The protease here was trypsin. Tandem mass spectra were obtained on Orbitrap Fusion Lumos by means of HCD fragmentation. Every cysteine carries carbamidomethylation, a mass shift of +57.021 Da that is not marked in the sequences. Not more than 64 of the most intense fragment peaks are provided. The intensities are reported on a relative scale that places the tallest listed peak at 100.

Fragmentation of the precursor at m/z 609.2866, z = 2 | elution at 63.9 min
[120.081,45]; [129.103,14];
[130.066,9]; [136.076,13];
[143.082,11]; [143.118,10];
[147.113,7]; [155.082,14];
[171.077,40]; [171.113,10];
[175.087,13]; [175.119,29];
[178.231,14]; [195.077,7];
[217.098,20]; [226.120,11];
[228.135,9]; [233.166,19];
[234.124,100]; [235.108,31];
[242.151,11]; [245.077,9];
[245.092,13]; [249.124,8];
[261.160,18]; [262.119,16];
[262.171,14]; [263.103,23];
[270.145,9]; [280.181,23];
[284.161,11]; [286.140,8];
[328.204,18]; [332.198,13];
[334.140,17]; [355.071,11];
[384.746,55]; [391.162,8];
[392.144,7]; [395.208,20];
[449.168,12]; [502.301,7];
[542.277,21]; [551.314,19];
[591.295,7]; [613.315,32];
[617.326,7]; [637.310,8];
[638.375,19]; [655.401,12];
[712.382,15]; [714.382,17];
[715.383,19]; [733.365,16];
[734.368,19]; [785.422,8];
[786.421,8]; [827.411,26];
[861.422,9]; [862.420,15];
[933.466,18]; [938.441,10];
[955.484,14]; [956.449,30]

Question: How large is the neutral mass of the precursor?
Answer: Computed: 1216.559 Da. Method: (m/z − 1.00728) × 2.

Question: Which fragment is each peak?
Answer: 280.181: y2 | 395.208: y3 | 542.277: y4 | 613.315: y5 | 712.382: y6 | 827.411: y7 | 956.449: y8 | 262.119: b2 | 391.162: b3 | 262.171: y2-18 | 938.441: y8-18 | 245.092: b2-17 | 234.124: a2 | 286.140: internal DVA | 334.140: internal AFD | 392.144: internal FED | 120.081: immonium F

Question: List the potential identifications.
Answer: NFEDVAFDEK[Label:2H(4)]
Estimated probability: 0.99

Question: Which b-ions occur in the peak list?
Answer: b2 and b3.

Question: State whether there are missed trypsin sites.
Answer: None present.

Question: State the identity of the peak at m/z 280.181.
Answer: Assignment for m/z 280.181: y2, i.e. the last 2 residues (EK), charge 1+.

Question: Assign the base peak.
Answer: Peak at m/z 234.124, assigned a2: the first 2 residues (NF), charge 1+, minus CO.